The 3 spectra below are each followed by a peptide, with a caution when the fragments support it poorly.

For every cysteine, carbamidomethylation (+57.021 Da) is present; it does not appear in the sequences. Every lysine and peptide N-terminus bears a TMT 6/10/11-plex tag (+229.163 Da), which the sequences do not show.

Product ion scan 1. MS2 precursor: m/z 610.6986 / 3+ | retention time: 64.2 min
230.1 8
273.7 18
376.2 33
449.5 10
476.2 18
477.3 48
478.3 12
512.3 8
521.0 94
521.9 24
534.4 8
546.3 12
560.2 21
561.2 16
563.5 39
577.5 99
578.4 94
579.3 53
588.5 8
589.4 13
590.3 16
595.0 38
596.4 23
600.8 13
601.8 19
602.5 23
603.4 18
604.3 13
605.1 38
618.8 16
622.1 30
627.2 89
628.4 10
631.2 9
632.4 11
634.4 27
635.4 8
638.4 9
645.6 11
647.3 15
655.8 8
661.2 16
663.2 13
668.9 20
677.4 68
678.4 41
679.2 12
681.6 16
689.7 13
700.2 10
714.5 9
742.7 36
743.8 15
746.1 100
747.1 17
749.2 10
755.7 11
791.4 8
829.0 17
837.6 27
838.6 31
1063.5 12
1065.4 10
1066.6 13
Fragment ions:
y1 376.2
y2 477.3
y2 isotope 478.3
b7++ 521.0
y3-H2O 560.2
b8++ 577.5
y9++ 601.8
b9++ 627.2
y4 677.4
Possible peptides: {"DRQSPINIVTTK": 0.99}
Chemical formula: C74[13C]8H142N20[15N]2O24; Precursor mass error: -2.0 ppm; Share of listed intensity explained: 30%; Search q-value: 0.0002

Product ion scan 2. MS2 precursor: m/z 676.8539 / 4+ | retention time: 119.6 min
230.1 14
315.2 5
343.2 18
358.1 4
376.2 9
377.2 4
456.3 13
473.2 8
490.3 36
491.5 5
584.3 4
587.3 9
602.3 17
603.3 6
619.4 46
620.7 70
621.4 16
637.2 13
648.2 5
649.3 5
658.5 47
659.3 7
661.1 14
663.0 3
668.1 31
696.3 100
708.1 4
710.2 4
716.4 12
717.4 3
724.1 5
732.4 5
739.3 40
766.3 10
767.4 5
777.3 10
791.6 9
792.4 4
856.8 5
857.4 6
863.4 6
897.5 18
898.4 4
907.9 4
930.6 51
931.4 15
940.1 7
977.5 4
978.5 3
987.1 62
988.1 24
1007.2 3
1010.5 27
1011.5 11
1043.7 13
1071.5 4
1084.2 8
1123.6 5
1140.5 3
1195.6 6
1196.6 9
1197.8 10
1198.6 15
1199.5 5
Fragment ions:
b2++ 230.1
y1 376.2
y2-NH3 473.2
y2 490.3
y2 isotope 491.5
y3-NH3 602.3
y3-NH3 isotope 603.3
y3 619.4
y14+++ or b9-H2O++ 620.7
y10++ 724.1
y4 732.4
b12++ 791.6
y14++ or b14++ 930.6
b15++ 987.1
b16++ 1043.7
Possible peptides: {"QTWTVQNNGHSVMM[Oxidation]LLENK": 0.80, "QTWTVQNNGHSVM[Oxidation]MLLENK": 0.20}

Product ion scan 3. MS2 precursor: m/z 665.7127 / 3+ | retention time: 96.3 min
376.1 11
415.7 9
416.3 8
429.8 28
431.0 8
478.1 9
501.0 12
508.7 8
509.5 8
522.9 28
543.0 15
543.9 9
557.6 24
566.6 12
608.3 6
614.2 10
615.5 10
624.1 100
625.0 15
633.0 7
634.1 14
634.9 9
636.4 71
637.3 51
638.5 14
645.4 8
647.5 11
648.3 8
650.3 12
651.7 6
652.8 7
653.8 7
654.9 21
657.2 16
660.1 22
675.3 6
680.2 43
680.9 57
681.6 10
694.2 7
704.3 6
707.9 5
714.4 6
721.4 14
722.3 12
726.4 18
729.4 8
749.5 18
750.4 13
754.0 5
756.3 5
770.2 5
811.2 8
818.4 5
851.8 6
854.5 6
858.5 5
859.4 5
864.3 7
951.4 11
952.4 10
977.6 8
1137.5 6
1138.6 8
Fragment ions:
y1 376.1
b8+++ 416.3
b5++ 429.8
b6++ 522.9
b7++ 566.6
b3 608.3
b8++ 624.1
y3 636.4
b9++ 680.9
b4-NH3 704.3
b4 721.4
b10++ 729.4
y4 749.5
y10-H2O++ 754.0
b5 858.5
y5 864.3
y6 951.4
y7 1137.5
Possible peptides: {"QLHLHWSDLPYK": 0.99}
Chemical formula: C89[13C]8H145N21[15N]2O22; Precursor mass error: +1.0 ppm; Share of listed intensity explained: 43%; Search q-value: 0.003

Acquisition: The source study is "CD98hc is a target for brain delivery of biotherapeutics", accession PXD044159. Sample source (organism): Homo sapiens. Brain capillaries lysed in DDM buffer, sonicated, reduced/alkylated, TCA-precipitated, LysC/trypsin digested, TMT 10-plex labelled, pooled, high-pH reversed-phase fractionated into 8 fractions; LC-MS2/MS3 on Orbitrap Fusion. Proteolysis was carried out with trypsin. Mass spectrometer: Orbitrap Fusion. Fragmentation method: CID. Fragment m/z values are accurate only to about 0.5.